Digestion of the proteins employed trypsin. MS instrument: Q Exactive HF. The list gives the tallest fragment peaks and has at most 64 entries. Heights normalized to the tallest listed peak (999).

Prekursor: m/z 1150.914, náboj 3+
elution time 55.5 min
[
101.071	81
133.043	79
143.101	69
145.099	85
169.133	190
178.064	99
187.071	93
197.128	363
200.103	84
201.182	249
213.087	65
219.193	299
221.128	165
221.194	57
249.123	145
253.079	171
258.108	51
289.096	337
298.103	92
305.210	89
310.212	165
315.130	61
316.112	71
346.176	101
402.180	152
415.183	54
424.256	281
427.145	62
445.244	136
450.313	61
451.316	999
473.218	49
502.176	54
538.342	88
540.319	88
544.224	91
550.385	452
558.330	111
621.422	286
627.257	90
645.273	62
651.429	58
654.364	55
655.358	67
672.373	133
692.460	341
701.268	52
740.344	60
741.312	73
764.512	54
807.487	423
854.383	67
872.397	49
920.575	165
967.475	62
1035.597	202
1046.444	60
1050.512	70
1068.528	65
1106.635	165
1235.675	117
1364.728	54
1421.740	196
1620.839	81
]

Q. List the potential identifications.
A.
- TFPVINPSTEETIC[+57.0215]QIAQGEEADIDAAVK[+304.2054] | confident, 99%

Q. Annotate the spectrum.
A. 101.071 (imm(Q)), 133.043 (imm(C(cam))), 169.133 (PV-CO internal), 187.071 (GE internal), 197.128 (PV internal), 200.103 (AQ internal), 221.128 (a2), 249.123 (b2), 258.108 (DAA internal), 289.096 (C[+57.0215]Q internal), 298.103 (GEE-H2O internal), 305.210 (tag ion), 310.212 (PVI internal), 315.130 (QGE internal), 316.112 (GEE internal), 346.176 (b3), 402.180 (IC[+57.0215]Q internal), 415.183 (PSTE internal), 424.256 (PVIN internal), 445.244 (b4), 451.316 (y1), 473.218 (C[+57.0215]QIA internal), 540.319 (b5-H2O), 544.224 (PSTEE internal), 550.385 (y2), 558.330 (b5), 621.422 (y3), 645.273 (PSTEET internal), 654.364 (b6-H2O), 672.373 (b6), 692.460 (y4), 807.487 (y5), 920.575 (y6), 1035.597 (y7), 1068.528 (b10-H2O), 1106.635 (y8), 1235.675 (y9), 1364.728 (y10), 1421.740 (y11), 1620.839 (y13)

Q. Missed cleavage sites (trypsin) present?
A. Zero missed sites.

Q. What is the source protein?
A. Retinal dehydrogenase 1 (C7M84_018792, A0A423SGM7), residues 71 to 99.

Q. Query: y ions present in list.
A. y1, y2, y3, y4, y5, y6, y7, y8, y9, y10, y11 and y13.